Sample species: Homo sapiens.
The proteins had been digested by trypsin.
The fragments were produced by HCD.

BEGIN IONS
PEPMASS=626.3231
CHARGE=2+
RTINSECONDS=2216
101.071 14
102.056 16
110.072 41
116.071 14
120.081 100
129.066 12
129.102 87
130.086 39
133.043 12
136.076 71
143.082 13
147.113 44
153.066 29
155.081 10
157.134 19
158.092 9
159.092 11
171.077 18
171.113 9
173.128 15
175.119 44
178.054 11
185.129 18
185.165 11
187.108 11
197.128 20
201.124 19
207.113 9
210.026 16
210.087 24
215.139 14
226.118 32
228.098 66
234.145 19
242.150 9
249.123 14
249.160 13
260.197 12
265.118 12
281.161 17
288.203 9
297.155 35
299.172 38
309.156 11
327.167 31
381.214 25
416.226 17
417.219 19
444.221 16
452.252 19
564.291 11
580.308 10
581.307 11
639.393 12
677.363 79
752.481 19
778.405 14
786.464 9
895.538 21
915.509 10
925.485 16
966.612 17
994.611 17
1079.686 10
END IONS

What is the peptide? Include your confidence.
(+42.01)-AGGVFTPGAAFSK
Estimated confidence: very high

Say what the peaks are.
imm F at 120.08, y1-H2O at 129.10, y1-NH3 at 130.09, a2 at 143.08, y1 at 147.11, b2-H2O at 153.07, b2 at 171.08, b3-H2O at 210.09, internal PGA at 226.12, b3 at 228.10, y2 at 234.15, internal PGAA at 297.16, a4 at 299.17, b4-H2O at 309.16, b4 at 327.17, y3 at 381.21, internal PGAAF at 444.22, y4 at 452.25, y6 at 580.31, y7 at 677.36, y8 at 778.41, y9 at 925.49

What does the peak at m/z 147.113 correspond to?
Peak at m/z 147.113, assigned y1: the last residue (K), charge 1+.